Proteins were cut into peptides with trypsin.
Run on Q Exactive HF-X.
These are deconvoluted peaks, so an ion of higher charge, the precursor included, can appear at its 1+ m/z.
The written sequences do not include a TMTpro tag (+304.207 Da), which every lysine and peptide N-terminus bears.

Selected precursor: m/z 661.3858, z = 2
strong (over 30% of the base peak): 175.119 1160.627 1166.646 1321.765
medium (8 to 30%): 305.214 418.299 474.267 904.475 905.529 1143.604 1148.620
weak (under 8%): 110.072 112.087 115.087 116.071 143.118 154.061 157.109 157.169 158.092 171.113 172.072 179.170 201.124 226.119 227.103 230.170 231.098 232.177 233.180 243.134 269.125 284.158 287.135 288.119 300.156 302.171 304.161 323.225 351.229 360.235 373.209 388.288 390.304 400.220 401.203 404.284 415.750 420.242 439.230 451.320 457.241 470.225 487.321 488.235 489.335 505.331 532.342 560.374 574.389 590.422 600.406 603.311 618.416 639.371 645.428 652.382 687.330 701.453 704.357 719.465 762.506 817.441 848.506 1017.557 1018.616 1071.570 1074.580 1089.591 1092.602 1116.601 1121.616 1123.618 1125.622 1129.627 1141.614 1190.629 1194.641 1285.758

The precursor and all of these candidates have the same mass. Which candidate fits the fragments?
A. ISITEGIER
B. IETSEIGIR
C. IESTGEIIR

ISITEGIER, choice A.

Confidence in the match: 99%
Explained peaks: precursor at 1321.765 | y1 at 175.119 | y4 at 474.267 | b6 at 905.529 | y8 at 904.475 | b1 at 418.299 | cleaved tag at 305.214 | a1 at 390.304 | b2 at 505.331 | b3 at 618.416 | y1-NH3 at 158.092 | y2-NH3 at 287.135 | b4 at 719.465 | b5 at 848.506 | immonium R-NH3 at 112.087 | y6 at 704.357 | TEG internal at 288.119 | y2 at 304.161 | y7 at 817.441 | y4-NH3 at 457.241 | b4-H2O at 701.453 | y5 at 603.311 | precursor-H2O++ at 652.382 | b3-H2O at 600.406 | b7 at 1018.616 | ITEG internal at 401.203 | y1-H2O at 157.109 | a3 at 590.422 | y6-NH3 at 687.330 | SIT internal at 302.171 | b2-H2O at 487.321 | y3-NH3 at 400.220 | EGI internal at 300.156